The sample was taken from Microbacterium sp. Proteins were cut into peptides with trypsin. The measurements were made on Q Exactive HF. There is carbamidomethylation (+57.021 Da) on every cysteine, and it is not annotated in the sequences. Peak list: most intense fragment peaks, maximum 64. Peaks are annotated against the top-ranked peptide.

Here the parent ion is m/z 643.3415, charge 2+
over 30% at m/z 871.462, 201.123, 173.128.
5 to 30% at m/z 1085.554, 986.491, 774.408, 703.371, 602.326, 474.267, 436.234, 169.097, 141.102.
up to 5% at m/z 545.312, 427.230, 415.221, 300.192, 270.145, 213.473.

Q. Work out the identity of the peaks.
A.
  474.267 y4
  602.326 y6 +GA
  703.371 y7 +T
  774.408 y8 +A
  871.462 y9 +P
  436.234 y9^2
  986.491 y10 +D
  1085.554 y11 +V
  201.123 b2 +TV
  300.192 b3 +V
  415.221 b4 +D
  427.230 y9-H2O^2
  173.128 a2
  141.102 internal PA-CO
  169.097 internal PA
  270.145 internal PAT

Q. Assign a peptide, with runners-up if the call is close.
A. TVVDPATGAPTTR
Match confidence: secure
Other contenders: n/a